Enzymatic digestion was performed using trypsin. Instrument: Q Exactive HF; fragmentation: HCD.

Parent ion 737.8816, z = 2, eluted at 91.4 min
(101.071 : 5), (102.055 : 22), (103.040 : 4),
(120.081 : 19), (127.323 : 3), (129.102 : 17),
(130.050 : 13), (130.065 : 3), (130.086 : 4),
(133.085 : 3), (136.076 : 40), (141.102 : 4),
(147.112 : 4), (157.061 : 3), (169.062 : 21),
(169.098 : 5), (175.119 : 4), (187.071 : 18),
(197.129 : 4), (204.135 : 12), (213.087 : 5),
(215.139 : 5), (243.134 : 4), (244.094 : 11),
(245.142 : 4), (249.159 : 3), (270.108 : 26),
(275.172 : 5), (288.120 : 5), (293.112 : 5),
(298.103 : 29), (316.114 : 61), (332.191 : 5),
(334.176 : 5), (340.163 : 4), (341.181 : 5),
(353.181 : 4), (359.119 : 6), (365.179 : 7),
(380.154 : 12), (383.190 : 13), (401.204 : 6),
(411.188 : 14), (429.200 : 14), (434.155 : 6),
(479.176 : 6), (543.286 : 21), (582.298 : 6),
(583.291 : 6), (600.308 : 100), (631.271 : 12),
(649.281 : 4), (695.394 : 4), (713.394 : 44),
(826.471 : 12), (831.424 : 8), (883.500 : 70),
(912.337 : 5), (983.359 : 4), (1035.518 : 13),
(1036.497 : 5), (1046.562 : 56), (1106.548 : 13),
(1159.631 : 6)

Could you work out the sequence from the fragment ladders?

With a charge of 2+, the precursor at m/z 737.8816 amounts to 1473.749 Da as a neutral molecule.

y ions read from the C-terminal end; the starting point is water plus a proton (19.018):
y1 147.112: +128.094 = K
y2 204.135: +57.023 = G
y3 275.172: +71.037 = A
y4 332.191: +57.019 = G
y6 543.286: +211.095 = a gap that fits N + P (order open)
y7 600.308: +57.022 = G
y8 713.394: +113.086 = L/I
y9 826.471: +113.077 = L/I
y10 883.500: +57.029 = G
y11 1046.562: +163.062 = Y
y12 1159.631: +113.069 = L/I
Step from the last y ion to MH+: 315.12 = a gap that fits E + W (order open)

b-ion ladder, read starting at the N-terminus, from a single proton (1.007):
b? 187.071: +186.064 = a gap that fits W, or A + D, or E + G (order open)
b? 316.114: +129.043 = E
b? 429.200: +113.086 = L/I
b? 649.281: +220.081 = a gap that fits G + Y (order open)

Result: [186.064 Da]ELYGLLG[211.095 Da]GAGK, incomplete where a mass is shown. Any L could be I.

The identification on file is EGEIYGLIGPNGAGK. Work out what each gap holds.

186.064 = EG (calculated 186.064)
211.095 = PN (calculated 211.096)
Calculated mass 1473.746 Da; observed 1473.749 Da.

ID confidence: almost certain, 99%
Annotated peaks:
600.308,y7
883.500,y10
316.114,b3
1046.562,y11
713.394,y8
136.076,Imm-Y
298.103,b3-H2O
102.055,a1
543.286,y6
169.062,b2-H2O
187.071,b2
129.102,y1-H2O
411.188,b4-H2O
429.200,b4
631.271,b6-H2O
826.471,y9
204.135,y2
1159.631,y12
401.204,a4
583.291,y7-NH3
332.191,y4
215.139,internal EI-CO
275.172,y3
334.176,internal IYG
288.120,a3
340.163,internal PNGA
243.134,internal EI
649.281,b6
147.112,y1
130.086,y1-NH3